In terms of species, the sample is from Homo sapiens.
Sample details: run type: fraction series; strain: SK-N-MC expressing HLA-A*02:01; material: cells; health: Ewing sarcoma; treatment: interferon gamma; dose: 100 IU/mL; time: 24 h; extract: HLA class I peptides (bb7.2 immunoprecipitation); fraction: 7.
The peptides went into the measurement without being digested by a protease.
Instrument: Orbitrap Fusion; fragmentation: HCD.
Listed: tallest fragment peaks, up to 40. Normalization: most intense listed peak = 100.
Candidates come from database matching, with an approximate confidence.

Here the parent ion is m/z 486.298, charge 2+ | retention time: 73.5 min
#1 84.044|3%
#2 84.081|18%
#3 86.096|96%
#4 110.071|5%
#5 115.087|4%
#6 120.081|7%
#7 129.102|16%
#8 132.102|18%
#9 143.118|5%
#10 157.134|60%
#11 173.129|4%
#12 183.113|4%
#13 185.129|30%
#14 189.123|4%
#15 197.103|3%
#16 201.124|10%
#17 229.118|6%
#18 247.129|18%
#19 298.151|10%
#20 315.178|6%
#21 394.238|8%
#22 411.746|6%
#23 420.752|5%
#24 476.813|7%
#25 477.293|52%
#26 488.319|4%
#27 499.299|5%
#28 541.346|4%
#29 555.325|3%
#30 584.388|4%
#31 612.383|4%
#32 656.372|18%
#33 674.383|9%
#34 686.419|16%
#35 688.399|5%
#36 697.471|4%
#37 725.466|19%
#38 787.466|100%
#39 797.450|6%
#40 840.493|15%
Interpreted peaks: 132.102 y1 +L | 247.129 y2 +D | 686.419 y6 | 787.466 y7 +T | 394.238 y7²⁺ | 185.129 b2 +AL | 499.299 b5 +TGR | 612.383 b6 +I | 725.466 b7 +L | 840.493 b8 +D | 420.752 b8²⁺ | 229.118 y2-H2O | 411.746 b8-H2O²⁺ | 157.134 a2 | 584.388 a6 | 697.471 a7 | 477.293 parent-H2O²⁺ | 315.178 internal-TGR | 86.096 imm L/I
Proposed peptide: ALTGRILDL
Match confidence: almost certain, 99%
Alternatives: none close
Mods: none | Molecular formula: C43H78N12O13 | Theoretical neutral mass: 970.5811 Da | Explained intensity: 76% | Cleavages seen: 6 of 8 | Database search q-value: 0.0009 | Protein: Aryl hydrocarbon receptor nuclear translocator (ARNT, P27540) | Position in protein: 231-239 | Precursor neutral mass: 970.581 Da